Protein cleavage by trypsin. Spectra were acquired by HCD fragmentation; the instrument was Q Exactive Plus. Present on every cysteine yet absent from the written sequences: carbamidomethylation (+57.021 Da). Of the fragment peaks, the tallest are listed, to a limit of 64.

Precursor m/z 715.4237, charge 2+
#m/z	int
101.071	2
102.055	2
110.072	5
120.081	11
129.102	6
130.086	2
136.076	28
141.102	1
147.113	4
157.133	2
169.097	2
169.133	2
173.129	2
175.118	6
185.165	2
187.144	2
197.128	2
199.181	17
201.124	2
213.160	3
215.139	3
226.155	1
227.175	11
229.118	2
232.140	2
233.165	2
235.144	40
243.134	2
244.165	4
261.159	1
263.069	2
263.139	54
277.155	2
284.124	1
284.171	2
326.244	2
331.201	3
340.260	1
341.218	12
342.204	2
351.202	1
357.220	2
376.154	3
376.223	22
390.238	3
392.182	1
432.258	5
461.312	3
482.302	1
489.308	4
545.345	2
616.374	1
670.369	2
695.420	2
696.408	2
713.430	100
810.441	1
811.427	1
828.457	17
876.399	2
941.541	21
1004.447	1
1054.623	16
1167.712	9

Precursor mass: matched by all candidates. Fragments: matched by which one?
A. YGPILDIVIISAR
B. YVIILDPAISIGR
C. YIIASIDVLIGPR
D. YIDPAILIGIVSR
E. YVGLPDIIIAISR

Option: B; peptide: YVIILDPAISIGR. Matched b and y ions stand at 1 for A, 14 for B, 3 for C, 3 for D and 3 for E.

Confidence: almost certain
Ions assigned: Imm-Y 136.076; internal PA-CO 141.102; internal PA 169.097; internal IS-CO 173.129; y1 175.118; internal VI-CO 185.165; internal II-CO 199.181; internal IS 201.124; internal VI 213.160; internal II 227.175; internal LD 229.118; y2 232.140; a2 235.144; b2 263.139; internal DPA 284.124; internal VII 326.244; internal IIL 340.260; internal ILD 342.204; y7²⁺ 357.220; b3 376.223; y4 432.258; a4 461.312; b4 489.308; y5 545.345; y6 616.374; y7-H2O 695.420; y7-NH3 696.408; y7 713.430; y8-H2O 810.441; y8-NH3 811.427; y8 828.457; y9 941.541; y10 1054.623; y11 1167.712